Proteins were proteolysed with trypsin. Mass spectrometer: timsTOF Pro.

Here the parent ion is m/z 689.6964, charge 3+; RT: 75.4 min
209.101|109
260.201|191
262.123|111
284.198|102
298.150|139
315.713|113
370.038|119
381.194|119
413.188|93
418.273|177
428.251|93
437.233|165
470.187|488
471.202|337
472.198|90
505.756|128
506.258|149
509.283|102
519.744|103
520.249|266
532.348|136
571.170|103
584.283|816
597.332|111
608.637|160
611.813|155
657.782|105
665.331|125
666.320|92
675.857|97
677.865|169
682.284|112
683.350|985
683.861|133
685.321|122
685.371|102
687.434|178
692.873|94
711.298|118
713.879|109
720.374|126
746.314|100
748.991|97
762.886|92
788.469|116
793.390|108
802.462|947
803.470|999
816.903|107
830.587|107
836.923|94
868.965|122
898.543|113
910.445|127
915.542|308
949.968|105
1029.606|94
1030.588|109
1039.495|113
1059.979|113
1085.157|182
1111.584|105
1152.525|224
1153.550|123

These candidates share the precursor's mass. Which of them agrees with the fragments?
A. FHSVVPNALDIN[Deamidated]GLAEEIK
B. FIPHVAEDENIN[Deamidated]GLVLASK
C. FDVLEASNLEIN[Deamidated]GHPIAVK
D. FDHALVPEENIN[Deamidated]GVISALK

Choice D, FDHALVPEENIN[Deamidated]GVISALK. The b and y ions that match come to 2 for A, 8 for B, 0 for C and 13 for D.

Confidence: 99%
Fragment annotation: y2 = 260.201; y4 = 418.273; y6++ = 315.713; y7 = 687.434; y8 = 802.462; y9 = 915.542; y10 = 1029.606; y13++ = 692.873; b4 = 471.202; b5 = 584.283; b6 = 683.350; b9++ = 519.744; b10 = 1152.525; y13-H2O++ = 683.861; b6-H2O = 665.331; b15-NH3++ = 816.903; int. HA = 209.101; int. ALV = 284.198; int. PEEN = 470.187